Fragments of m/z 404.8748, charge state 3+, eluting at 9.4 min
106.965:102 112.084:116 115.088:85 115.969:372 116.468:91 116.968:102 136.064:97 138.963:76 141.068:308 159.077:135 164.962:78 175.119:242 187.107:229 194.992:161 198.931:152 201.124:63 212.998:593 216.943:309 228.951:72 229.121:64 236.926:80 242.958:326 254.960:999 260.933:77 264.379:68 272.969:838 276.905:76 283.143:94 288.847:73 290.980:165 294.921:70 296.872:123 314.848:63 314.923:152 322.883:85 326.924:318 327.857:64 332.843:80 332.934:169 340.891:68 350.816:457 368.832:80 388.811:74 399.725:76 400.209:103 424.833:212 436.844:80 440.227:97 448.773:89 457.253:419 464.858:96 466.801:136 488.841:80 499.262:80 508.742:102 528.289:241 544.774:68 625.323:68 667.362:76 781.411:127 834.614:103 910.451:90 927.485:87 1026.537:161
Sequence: ADVENRAPGQR
Match confidence: secure
Modifications: none | Chemical formula: C48H81N19O18 | Cleavages seen: 7 of 10 | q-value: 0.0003 | Protein: 3-oxoacyl-(Acyl-carrier-protein) synthase (Cgl2495, Q8NMS0) | Location: 1488-1498 | Observed mass: 1211.603 Da
Fragment ions: 159.077 -> a2 | 175.119 -> y1 | 399.725 -> y7++ | 440.227 -> y4-NH3 | 457.253 -> y4 | 528.289 -> y5 | 667.362 -> y6-NH3 | 781.411 -> y7-NH3 | 910.451 -> b9 | 927.485 -> y8 | 1026.537 -> y9

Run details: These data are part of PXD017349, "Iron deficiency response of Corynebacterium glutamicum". Organism(s): Corynebacterium glutamicum ATCC 13032. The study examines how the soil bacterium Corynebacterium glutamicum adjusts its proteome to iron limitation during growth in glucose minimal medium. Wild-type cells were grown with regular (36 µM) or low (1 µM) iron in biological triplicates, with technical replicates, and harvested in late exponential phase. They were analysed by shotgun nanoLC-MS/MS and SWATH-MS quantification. Experimental condition: strain: ATCC 13032; genotype: wild type; material: cells; medium: glucose minimal medium; time: late exponential phase; treatment: regular iron; dose: 36 µM iron. Proteolysis was carried out with trypsin. Measurements were performed with TripleTOF 6600 as the instrument.